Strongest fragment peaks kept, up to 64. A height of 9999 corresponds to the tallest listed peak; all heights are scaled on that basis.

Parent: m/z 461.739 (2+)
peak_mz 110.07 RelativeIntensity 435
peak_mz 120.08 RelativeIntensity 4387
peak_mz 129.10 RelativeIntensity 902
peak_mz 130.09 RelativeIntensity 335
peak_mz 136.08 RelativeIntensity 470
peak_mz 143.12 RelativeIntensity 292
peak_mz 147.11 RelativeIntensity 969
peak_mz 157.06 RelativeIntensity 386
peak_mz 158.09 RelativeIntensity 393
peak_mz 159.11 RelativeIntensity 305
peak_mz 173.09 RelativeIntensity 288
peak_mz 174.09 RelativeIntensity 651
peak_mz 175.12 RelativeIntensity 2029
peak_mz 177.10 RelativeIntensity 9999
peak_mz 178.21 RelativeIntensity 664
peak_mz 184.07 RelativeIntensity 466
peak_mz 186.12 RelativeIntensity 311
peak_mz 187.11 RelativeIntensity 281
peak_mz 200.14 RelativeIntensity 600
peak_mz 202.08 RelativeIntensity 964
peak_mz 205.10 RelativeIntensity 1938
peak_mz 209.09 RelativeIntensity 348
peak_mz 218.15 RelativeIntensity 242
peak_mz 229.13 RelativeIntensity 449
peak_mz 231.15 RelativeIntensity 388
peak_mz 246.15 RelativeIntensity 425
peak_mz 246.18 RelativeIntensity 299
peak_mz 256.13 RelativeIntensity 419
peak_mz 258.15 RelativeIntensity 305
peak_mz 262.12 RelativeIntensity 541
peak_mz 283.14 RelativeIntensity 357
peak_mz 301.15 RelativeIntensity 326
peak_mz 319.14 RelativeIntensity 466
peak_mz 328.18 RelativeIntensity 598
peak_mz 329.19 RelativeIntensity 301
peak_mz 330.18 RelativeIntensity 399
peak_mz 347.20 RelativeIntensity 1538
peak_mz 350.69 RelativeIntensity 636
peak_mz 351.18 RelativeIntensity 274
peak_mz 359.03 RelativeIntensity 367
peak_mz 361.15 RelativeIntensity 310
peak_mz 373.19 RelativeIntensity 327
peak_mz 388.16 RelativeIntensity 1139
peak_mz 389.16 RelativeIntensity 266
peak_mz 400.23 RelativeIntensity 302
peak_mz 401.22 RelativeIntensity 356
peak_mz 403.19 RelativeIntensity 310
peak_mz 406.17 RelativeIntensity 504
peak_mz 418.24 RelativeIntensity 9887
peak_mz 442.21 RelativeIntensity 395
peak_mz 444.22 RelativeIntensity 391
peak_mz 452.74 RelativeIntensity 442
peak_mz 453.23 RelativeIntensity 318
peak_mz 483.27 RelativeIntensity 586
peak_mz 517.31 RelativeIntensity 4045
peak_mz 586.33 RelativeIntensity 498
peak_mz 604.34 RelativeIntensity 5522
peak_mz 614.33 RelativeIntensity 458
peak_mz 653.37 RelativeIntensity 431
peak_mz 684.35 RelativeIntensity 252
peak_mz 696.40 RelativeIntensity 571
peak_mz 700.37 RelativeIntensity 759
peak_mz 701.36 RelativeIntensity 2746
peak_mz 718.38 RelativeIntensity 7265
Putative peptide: GFNSVATAR
Match confidence: 99%
Modifications: none; Molecular formula: C39H63N13O13; Calculated monoisotopic mass: 921.4668 Da; Explained intensity: 83%; Backbone bonds with an ion: 7 of 8; Protein match: Epoxide hydrolase 1 (EPHX1, P07099); Measured neutral mass: 921.463 Da; Order taken from the database: G1-F2
Assignments: 177.10 a2; 418.24 y4; 718.38 y7; 604.34 y6; 120.08 imm(F); 517.31 y5; 701.36 y7-17; 175.12 y1; 205.10 b2; 347.20 y3; 388.16 b4-18; 202.08 int. NS; 700.37 y7-18; 174.09 int. NS-28; 350.69 y7-18^2; 262.12 int. FN; 406.17 b4; 586.33 y6-18; 184.07 int. NS-18; 319.14 b3; 229.13 y2-17; 452.74 parent-18^2; 246.15 y2; 330.18 y3-17; 158.09 y1-17; 283.14 int. NSV-18; 301.15 int. NSV; 453.23 parent-17^2; 258.15 int. SVA; 159.11 int. SV-28; 400.23 y4-18; 329.19 y3-18; 173.09 int. AT; 187.11 int. SV; 351.18 y7-17^2

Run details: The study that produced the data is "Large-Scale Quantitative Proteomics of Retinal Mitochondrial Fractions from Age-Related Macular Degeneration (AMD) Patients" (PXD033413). The analysed material came from Homo sapiens. Sample details: material: retinal pigment epithelium, organelle-enriched fraction; clinical group: no AMD (Minnesota Grading System stage 1). Digest: trypsin. The instrument in this experiment was Orbitrap Fusion Lumos.